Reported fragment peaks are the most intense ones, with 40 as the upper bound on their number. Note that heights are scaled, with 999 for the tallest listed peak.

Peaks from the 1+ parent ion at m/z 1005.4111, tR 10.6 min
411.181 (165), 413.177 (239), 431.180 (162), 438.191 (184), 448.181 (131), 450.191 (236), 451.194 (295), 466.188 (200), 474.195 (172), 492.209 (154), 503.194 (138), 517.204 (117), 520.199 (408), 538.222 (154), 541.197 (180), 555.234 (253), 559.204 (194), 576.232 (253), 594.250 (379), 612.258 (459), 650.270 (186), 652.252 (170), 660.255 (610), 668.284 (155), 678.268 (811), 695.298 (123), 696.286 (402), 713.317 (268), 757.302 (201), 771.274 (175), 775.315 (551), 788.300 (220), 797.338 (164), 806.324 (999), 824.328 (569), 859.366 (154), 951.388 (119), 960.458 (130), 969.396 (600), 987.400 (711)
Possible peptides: {"ETYGSGTQY": "very strong, 99%"}
Modified residues: none
Chemical formula: C43H60N10O18
Mass error: -4.9 ppm
Share of listed intensity explained: 59%
Cleavages seen: 7 of 8
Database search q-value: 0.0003
From protein: Vacuolar protein-sorting-associated protein 36 (VPS36, Q86VN1)
Taxon: Homo sapiens
Peaks accounted for:
  411.181 y3
  450.191 y4-H2O
  451.194 b4
  520.199 b5-H2O
  538.222 b5
  555.234 y5
  594.250 y6-H2O
  612.258 y6
  668.284 a7
  678.268 b7-H2O
  696.286 b7
  757.302 y7-H2O
  775.315 y7
  806.324 b8-H2O
  824.328 b8
  859.366 y8-NH3
  987.400 parent-H2O

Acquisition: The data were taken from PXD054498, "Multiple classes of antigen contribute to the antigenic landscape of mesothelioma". Taxon: Homo sapiens. Sample details: material: pleural effusion cells; clinical group: epithelioid malignant pleural mesothelioma; extract: HLA class I peptides (W6/32 immunoprecipitation). Undigested sample; no protease applied. The mass spectrometer used for acquisition was Bruker Daltonics timsTOF series.